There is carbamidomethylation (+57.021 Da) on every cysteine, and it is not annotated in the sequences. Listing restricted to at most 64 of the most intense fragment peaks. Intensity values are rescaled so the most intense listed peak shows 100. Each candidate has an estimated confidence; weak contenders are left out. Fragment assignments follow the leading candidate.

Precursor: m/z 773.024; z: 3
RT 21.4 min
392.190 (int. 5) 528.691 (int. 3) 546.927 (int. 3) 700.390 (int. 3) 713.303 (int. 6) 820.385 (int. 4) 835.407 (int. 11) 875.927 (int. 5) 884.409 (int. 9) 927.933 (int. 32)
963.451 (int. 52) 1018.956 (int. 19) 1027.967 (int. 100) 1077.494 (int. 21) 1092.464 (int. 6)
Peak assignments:
835.407	y7
963.451	y8
820.385	y13^2
884.409	y14^2
927.933	y15^2
1027.967	y17^2
1077.494	y18^2
392.190	y3-NH3
1018.956	y17-H2O^2
Best candidate: YVEASQYNRQDQPNSQFSR
Assignment confidence: 0.90
Could also be: none in contention
Elemental formula: C98H145N31O35; Intensity explained: 90%; Backbone bonds with an ion: 7 of 18; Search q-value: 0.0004; Observed mass: 2316.050 Da; Residues whose order the peaks leave open: E3-A4, Y7-D11, P13-R19

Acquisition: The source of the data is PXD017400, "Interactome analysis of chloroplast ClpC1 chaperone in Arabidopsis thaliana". Taxonomy: Arabidopsis thaliana. Recorded for this sample: material: rosette leaf, StrepTactin affinity eluate. Proteins were digested with trypsin. Acquired on Q Exactive.